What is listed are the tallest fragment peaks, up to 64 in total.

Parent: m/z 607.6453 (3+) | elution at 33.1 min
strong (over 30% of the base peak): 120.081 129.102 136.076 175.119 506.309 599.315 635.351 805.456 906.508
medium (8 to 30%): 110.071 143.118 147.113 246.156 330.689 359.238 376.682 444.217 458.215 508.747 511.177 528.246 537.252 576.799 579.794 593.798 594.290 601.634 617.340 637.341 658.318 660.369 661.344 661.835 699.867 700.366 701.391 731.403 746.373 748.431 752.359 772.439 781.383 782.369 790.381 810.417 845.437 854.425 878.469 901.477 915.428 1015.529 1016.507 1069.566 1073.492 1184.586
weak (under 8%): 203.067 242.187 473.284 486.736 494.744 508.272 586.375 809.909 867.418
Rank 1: LKEEHDYTGLEFIAR
Conf.: 99%
Runners-up: none in contention
Modified residues: none; Theoretical neutral mass: 1819.9105 Da; Precursor error: +2.0 ppm; Backbone bonds with an ion: 12 of 14; Stretches of unproven order: E3-H5
Assignments:
175.119  y1
246.156  y2
359.238  y3
506.309  y4
635.351  y5
748.431  y6
805.456  y7
906.508  y8
1069.566  y9
1184.586  y10
790.381  y13^2
854.425  y14^2
242.187  b2
637.341  b5
752.359  b6
376.682  b6^2
915.428  b7
458.215  b7^2
508.747  b8^2
1073.492  b9
537.252  b9^2
593.798  b10^2
658.318  b11^2
617.340  y5-H2O
731.403  y6-NH3
781.383  y13-H2O^2
528.246  b9-H2O^2
601.634  precursor-H2O^3
511.177  int. EEHD
110.071  immonium H
120.081  immonium F
136.076  immonium Y

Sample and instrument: Sample source (organism): Scophthalmus maximus. Sample conditions: material: liver lipid droplets; time: 48 hours post-injection; treatment: PBS injection (control). The protein sample was treated with trypsin for digestion. Mass spectrometer: Q Exactive HF. Fragmentation method: HCD.